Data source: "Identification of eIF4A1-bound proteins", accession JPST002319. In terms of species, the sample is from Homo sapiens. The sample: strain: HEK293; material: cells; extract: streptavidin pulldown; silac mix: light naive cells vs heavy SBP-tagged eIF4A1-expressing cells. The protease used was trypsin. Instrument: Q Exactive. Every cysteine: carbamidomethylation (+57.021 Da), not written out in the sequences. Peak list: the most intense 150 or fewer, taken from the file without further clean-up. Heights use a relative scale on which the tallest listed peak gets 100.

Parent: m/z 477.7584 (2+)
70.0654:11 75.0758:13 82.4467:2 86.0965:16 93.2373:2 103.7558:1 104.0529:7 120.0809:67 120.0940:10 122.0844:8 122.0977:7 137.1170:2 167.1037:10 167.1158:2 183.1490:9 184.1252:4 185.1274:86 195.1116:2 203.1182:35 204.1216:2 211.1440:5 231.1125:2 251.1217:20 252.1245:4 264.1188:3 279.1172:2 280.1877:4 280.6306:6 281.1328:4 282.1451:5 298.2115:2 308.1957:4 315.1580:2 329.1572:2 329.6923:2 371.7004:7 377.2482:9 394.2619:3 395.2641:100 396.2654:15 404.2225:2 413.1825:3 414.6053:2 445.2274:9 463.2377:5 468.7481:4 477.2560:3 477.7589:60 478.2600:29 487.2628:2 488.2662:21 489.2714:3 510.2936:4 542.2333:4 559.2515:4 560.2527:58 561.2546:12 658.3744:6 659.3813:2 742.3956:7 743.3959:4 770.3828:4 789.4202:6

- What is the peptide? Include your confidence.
  FMR[Label:13C(6)15N(4)]DPIR[Label:13C(6)15N(4)]
Estimated confidence: confident, 99%

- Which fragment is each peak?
  395.2641 -> y3, 185.1274 -> y1, 120.0809 -> F immonium, 477.7589 -> p^2, 560.2527 -> b4, 478.2600 -> p^2 M+1, 251.1217 -> a2, 86.0965 -> L/I immonium, 396.2654 -> y3 M+1, 561.2546 -> b4 M+1, 70.0654 -> P immonium, 445.2274 -> b3, 183.1490 -> PI-CO internal, 104.0529 -> M immonium, 742.3956 -> a6, 280.6306 -> b4^2, 282.1451 -> R[Label:13C(6)15N(4)]D internal, 211.1440 -> PI internal, 770.3828 -> b6, 281.1328 -> b4^2 M+1, 252.1245 -> a2 M+1, 743.3959 -> a6 M+1, 468.7481 -> p-H2O^2, 510.2936 -> y4, 413.1825 -> MR[Label:13C(6)15N(4)]D internal, 167.1158 -> y1-H2O, 298.2115 -> y2, 279.1172 -> b2, 404.2225 -> y6^2, 329.1572 -> b5^2

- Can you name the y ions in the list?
  y1, y2, y3, y4 and y6.

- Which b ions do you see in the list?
  b2, b3, b4, b5 and b6.

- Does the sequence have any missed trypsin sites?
  Count: 0.